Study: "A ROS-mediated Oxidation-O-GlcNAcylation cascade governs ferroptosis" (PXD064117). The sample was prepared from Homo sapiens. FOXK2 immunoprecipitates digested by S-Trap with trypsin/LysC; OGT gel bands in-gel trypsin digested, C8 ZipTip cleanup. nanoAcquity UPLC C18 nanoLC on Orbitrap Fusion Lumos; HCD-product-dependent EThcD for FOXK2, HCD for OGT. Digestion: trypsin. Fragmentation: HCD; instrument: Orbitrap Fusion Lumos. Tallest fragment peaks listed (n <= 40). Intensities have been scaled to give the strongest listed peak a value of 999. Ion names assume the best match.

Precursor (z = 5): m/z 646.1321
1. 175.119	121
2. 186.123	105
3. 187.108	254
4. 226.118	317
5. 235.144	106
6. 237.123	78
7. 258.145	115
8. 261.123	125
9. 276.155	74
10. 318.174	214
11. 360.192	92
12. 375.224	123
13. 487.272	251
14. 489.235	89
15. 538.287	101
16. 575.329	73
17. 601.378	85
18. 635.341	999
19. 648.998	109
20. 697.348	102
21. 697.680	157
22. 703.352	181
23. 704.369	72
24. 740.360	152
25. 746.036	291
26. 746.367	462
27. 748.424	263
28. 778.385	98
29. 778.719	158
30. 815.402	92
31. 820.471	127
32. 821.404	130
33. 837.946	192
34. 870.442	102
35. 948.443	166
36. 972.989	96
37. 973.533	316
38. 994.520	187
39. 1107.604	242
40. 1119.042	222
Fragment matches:
- y2 +EK, 276.16
- y3 +V, 375.22
- y4 +Y, 538.29
- y5 +P, 635.34
- y5++, 318.17
- y6 +L, 748.42
- y8 +PQ, 973.53
- y8++, 487.27
- b2 +QP, 226.12
- b13++, 704.37
- y2-H2O, 258.15
- b18-NH3++, 972.99
- b20-NH3++, 1119.04
- VS internal, 187.11
- PY internal, 261.12
- PYV internal, 360.19
- PYVE internal, 489.24
Likeliest peptide: QPAVSHPGHRPDKEPNLTYEPQLPYVEK (fairly confident, 90%)
Calculated monoisotopic mass: 3225.6207 Da
Mass error: +1.1 ppm
Bonds covered: 8 of 27
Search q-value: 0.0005
Precursor neutral mass: 3225.624 Da